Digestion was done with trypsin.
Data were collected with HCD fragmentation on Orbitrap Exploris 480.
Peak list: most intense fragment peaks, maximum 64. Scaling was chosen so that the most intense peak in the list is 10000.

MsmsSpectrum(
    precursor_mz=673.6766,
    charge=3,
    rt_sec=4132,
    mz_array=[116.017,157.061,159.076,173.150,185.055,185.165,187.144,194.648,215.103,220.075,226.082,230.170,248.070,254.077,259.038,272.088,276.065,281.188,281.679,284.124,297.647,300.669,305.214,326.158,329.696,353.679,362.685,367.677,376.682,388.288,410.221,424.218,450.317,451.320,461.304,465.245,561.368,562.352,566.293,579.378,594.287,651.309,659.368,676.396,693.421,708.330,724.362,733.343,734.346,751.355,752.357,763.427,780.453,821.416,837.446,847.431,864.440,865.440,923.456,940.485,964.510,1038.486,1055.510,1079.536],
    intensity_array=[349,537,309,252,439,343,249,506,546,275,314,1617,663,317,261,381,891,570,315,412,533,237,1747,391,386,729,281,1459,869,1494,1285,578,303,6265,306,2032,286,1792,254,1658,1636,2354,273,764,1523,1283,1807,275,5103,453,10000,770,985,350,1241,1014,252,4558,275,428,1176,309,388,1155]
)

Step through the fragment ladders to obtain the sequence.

Precursor at m/z 673.6766 and 3+, hence neutral mass 2018.008 Da.

Start at 19.018 (water plus a proton) and follow the y series from the C-terminus:
y1 451.320: +432.302 = K(+304.21)
y2 579.378: +128.058 = Q
y3 693.421: +114.043 = N
y4 780.453: +87.032 = S
y5 940.485: +160.032 = C(+57.02)
y6 1055.510: +115.025 = D
Last y ion to MH+: 963.51 = a gap of unknown composition

For the b series, read from the N-terminus and start from a proton (1.007):
b1 465.245: +464.238 = C(+57.02) with the terminal +304.21
b2 594.287: +129.042 = E
b3 651.309: +57.022 = G
b4 752.357: +101.048 = T
b5 865.440: +113.083 = L/I
b6 964.510: +99.070 = V
b7 1079.536: +115.026 = D

(+304.21)-C(+57.02)EGTIVDC(+57.02)SNQK(+304.21) is the matched peptide, and its calculated mass is 2018.006 Da. The masses do not tell L from I, so that choice is not read from the ladders.

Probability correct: 0.99
Fragment assignments:
| m/z | ion |
|---|---|
| 159.076 | int GT |
| 215.103 | int VD |
| 220.075 | int C(+57.02)S-CO |
| 248.070 | int C(+57.02)S |
| 276.065 | int DC(+57.02) |
| 281.679 | y2-NH3++ |
| 305.214 | whole tag |
| 451.320 | y1 |
| 465.245 | b1 |
| 561.368 | y2-H2O |
| 562.352 | y2-NH3 |
| 566.293 | a2 |
| 579.378 | y2 |
| 594.287 | b2 |
| 651.309 | b3 |
| 676.396 | y3-NH3 |
| 693.421 | y3 |
| 724.362 | a4 |
| 734.346 | b4-H2O |
| 752.357 | b4 |
| 763.427 | y4-NH3 |
| 780.453 | y4 |
| 837.446 | a5 |
| 847.431 | b5-H2O |
| 865.440 | b5 |
| 923.456 | y5-NH3 |
| 940.485 | y5 |
| 964.510 | b6 |
| 1038.486 | y6-NH3 |
| 1055.510 | y6 |
| 1079.536 | b7 |